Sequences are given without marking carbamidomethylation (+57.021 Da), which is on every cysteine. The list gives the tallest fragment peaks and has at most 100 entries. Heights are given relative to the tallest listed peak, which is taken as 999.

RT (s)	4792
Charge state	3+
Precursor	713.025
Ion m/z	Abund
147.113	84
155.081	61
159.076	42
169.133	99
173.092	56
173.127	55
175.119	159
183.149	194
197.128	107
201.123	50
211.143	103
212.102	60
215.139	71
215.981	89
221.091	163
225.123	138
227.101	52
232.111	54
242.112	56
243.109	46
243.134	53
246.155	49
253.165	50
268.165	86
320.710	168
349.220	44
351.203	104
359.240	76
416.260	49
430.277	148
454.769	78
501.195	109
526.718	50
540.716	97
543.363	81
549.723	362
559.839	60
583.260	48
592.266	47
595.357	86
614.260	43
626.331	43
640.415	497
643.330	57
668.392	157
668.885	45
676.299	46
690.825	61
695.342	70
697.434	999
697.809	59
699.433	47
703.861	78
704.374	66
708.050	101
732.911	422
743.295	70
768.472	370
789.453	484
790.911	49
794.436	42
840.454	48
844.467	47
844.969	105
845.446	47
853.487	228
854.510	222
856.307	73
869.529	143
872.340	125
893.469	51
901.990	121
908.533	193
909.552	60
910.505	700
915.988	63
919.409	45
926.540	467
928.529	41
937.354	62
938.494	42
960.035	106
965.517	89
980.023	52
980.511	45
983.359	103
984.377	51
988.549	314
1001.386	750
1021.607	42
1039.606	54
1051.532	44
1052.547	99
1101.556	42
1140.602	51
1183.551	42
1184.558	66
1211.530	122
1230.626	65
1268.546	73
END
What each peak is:
155.081 internal-GP
159.076 internal-GT
173.092 internal-TA
175.119 y1
183.149 internal-PL-CO
211.143 internal-PL
215.139 a2
225.123 b2-H2O
227.101 internal-EP
243.134 b2
246.155 y2
268.165 internal-PLG
320.710 y6++
349.220 y7++
359.240 y3
430.277 y4
454.769 y10-H2O++
501.195 b8++
540.716 b9-H2O++
543.363 y5
549.723 b9++
559.839 y12-H2O++
614.260 b5
640.415 y6
676.299 b12-H2O++
697.434 y7
743.295 b6
768.472 y8
869.529 y9
872.340 b7
908.533 y10-H2O
926.540 y10
1001.386 b8
1021.607 y11-H2O
1211.530 b10
1268.546 b11
Top hit: (ac)-ISM(ox)SHEEEPLGTAGPLALAR (prob. 0.75); or something else (prob. 0.25)

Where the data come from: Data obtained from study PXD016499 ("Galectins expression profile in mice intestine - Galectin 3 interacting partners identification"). Sample origin: Mus musculus. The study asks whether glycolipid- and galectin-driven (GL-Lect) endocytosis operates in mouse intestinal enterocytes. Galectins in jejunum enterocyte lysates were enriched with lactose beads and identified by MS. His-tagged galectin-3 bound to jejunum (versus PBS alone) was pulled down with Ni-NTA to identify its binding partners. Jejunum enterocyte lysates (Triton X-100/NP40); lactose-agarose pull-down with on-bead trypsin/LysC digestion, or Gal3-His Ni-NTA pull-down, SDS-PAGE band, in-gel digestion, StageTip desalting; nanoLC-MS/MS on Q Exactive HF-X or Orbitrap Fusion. Sample conditions: strain: C57BL/6; material: jejunum enterocytes. The protease used was trypsin. For these spectra the fragmentation method was HCD.